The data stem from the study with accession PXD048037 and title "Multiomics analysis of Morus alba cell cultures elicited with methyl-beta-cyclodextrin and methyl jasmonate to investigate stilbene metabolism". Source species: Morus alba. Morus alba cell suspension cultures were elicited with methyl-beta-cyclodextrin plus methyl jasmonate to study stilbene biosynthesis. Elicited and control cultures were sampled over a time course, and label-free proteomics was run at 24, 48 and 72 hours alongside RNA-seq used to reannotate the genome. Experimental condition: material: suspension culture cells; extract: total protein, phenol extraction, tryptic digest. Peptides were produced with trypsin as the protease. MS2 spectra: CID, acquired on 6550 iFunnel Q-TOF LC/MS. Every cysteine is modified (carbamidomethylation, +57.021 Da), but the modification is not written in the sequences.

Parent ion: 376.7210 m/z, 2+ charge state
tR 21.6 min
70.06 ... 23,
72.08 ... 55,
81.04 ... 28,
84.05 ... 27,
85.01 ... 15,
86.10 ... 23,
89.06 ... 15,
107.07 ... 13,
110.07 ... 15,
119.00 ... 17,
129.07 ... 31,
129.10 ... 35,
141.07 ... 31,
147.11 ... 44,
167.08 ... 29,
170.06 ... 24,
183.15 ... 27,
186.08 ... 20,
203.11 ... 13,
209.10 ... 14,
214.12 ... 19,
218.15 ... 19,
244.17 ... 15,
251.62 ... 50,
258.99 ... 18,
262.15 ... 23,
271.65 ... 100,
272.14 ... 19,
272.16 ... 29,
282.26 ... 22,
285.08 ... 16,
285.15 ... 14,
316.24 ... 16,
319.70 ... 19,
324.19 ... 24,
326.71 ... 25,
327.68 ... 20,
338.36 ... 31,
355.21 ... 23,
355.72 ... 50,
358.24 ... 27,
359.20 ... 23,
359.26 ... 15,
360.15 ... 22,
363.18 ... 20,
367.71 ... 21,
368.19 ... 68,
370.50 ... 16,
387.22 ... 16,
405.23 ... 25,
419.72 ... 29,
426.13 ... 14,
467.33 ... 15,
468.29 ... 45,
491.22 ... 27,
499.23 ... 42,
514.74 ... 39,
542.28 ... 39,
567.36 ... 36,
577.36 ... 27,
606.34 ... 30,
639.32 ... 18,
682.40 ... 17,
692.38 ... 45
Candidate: ANVLHAK - 90%
Modifications: none; Elemental formula: C33H57N11O9; Monoisotopic mass: 751.4341 Da; Error: -8.8 ppm; Backbone bonds with an ion: 5 of 6; Measured neutral mass: 751.427 Da; Peptide ends: one end was not made by the enzyme; Order taken from the database: A1-N2
Fragment matches: imm(V) 72.08; imm(L/I) 86.10; imm(H) 110.07; y_1-H2O 129.10; y_1 147.11; b_2 186.08; y_2 218.15; b_3 285.15; y_3 355.21; precursor-H2O++ 367.71; y_4 468.29; y_5 567.36; b_6 606.34